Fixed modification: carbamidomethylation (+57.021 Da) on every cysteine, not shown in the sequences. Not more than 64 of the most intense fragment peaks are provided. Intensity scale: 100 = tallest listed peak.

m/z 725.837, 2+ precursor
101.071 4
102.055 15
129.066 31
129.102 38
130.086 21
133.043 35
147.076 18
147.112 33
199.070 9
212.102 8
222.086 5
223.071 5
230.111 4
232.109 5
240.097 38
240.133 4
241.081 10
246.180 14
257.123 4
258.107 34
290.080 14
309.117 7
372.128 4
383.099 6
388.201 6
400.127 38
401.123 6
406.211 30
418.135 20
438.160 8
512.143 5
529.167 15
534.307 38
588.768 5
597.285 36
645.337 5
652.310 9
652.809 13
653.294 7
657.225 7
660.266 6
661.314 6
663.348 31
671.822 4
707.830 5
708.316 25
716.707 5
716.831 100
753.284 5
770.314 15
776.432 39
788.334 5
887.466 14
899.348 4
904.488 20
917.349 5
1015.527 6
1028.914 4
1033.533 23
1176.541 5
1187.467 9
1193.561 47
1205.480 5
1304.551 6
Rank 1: EQCEQLEKCVK - 0.99
Theoretical neutral mass: 1449.6592 Da
Matched intensity: 80%
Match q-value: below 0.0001
Order not fixed by the main ion series: none
Explained peaks: {"101.071": "immonium Q", "102.055": "a1", "129.102": "y1-H2O", "130.086": "y1-NH3", "133.043": "immonium C(cam)", "147.112": "y1", "230.111": "a2", "240.097": "b2-H2O", "241.081": "b2-NH3", "246.180": "y2", "258.107": "b2", "290.080": "internal CE", "388.201": "y3-H2O", "400.127": "b3-H2O", "406.211": "y3", "418.135": "b3", "529.167": "b4-H2O", "534.307": "y4", "588.768": "y9-NH3++", "597.285": "y9++", "645.337": "y5-H2O", "652.310": "y10-H2O++", "652.809": "y10-H2O++ iso1", "657.225": "b5-H2O", "661.314": "y10++", "663.348": "y5", "716.831": "p-H2O++", "770.314": "b6-H2O", "776.432": "y6", "887.466": "y7-NH3", "899.348": "b7-H2O", "904.488": "y7", "1015.527": "y8-H2O", "1033.533": "y8", "1176.541": "y9-NH3", "1187.467": "b9-H2O", "1193.561": "y9", "1205.480": "b9", "1304.551": "b10"}

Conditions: Species listed for the study: Homo sapiens and Mus musculus. The protease used was trypsin. Spectra from Q Exactive.